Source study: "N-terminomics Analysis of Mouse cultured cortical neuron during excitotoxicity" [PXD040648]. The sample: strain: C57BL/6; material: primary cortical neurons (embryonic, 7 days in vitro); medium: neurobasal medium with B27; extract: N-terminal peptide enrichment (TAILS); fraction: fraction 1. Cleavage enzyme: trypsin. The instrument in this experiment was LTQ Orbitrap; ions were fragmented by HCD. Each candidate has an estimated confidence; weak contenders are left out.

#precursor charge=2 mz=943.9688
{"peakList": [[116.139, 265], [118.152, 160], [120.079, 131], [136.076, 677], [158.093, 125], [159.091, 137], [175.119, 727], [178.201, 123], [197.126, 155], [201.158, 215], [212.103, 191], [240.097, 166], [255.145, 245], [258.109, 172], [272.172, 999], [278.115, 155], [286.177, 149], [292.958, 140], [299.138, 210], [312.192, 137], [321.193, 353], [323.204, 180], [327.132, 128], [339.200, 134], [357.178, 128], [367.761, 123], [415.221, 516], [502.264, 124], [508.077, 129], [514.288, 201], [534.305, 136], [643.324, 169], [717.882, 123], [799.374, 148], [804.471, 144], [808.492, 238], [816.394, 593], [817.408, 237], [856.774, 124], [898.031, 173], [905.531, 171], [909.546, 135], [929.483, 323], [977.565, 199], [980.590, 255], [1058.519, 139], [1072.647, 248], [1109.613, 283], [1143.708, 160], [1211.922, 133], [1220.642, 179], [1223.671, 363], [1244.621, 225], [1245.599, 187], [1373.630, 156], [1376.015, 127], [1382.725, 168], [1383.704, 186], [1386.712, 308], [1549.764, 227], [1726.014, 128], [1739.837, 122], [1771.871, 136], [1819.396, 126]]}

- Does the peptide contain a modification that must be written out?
  Yes - dimethylation on the N-terminus.

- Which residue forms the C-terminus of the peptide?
  Arginine, written R.

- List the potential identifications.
  (me2)-SLGEVEWELPGSGSQQR
Est. probability: 90%

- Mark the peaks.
  158.093 = y1-NH3+, 159.091 = imm. W, 175.119 = y1+, 201.158 = a2+, 286.177 = b3+, 299.138 = int PGSG, 415.221 = b4+, 514.288 = b5+, 643.324 = b6+, 799.374 = y8-NH3+, 816.394 = y8+, 929.483 = y9+, 1058.519 = y10+, 1244.621 = y11+, 1373.630 = y12+, 1771.871 = y16+